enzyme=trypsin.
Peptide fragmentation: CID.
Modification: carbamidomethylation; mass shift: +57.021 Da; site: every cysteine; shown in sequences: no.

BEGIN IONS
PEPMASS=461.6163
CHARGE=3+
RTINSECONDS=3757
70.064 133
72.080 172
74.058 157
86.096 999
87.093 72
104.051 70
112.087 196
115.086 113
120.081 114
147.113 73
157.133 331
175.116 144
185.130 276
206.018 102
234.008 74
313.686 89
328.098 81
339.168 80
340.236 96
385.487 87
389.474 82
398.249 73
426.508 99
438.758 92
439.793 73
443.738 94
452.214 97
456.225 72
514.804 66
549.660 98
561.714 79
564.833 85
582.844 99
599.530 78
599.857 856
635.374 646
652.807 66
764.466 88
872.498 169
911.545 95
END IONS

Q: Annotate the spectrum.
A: 872.498 [y8], 514.804 [y9++ +R], 599.857 [y11++ +AV], 635.374 [y12++ +A], 185.130 [b2 +LA], 911.545 [b9], 157.133 [a2], 398.249 [int AAVR], 70.064 [immonium P], 72.080 [immonium V], 86.096 [immonium L/I], 112.087 [immonium R-NH3], 120.081 [immonium F]

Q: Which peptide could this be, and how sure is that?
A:
* LAAVRPVGFLPSR (prob. 99%)

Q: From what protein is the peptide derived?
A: Uncharacterized protein (HFX_4035, I3R920), residues 142 to 154.

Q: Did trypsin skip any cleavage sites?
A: None were missed.